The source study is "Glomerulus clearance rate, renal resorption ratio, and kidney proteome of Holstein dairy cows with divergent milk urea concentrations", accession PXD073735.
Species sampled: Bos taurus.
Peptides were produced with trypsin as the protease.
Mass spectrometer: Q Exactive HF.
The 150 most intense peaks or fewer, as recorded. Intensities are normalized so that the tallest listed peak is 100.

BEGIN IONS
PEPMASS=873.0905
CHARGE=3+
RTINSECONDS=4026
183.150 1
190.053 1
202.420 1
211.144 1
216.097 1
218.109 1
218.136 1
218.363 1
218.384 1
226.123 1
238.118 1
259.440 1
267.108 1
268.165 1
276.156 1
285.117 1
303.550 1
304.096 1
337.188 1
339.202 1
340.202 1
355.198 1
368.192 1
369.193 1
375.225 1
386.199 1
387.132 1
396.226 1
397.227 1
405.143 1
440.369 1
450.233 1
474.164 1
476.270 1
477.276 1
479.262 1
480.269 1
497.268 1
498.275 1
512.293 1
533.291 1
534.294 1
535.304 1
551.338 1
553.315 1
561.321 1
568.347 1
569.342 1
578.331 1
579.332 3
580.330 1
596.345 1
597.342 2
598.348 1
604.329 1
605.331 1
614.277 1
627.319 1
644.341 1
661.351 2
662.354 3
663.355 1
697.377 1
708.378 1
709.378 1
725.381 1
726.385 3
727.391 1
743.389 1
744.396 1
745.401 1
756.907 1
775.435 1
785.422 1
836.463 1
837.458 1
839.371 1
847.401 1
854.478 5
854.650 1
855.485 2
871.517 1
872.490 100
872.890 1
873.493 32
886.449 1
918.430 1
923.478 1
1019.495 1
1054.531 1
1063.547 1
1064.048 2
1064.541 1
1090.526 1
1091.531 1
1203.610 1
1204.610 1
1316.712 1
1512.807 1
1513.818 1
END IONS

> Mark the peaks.
512.293  y4+
627.319  y5+ +D
847.401  y7+ +GY
918.430  y8+ +A
1019.495  y9+ +T
1090.526  y10+ +A
1203.610  y11+ +L
708.378  y13++ +VI
1512.807  y14+ +P
756.907  y14++
886.449  y17++ +GSD
1063.547  y21++
190.053  b1+ +[Acetyl]-M[Oxidation]
304.096  b2+ +N
405.143  b3+ +T
1054.531  y21-H2O++
387.132  b3-H2O+
474.164  b4-H2O+
355.198  PGTV internal
1064.048  y21++ iso1
1064.541  y21++ iso2
1091.531  y10+ iso1
1204.610  y11+ iso1
1513.818  y14+ iso1

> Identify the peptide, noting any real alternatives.
[Acetyl]-M[Oxidation]NTSPGTVGSDPVILATAGYDHTVR, probability 0.99

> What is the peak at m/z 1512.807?
The ion at m/z 1512.807 is y14+, corresponding to the last 14 residues (PVILATAGYDHTVR), charge 1+.

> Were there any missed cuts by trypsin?
Missed cleavages: none.

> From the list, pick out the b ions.
b1, b2 and b3.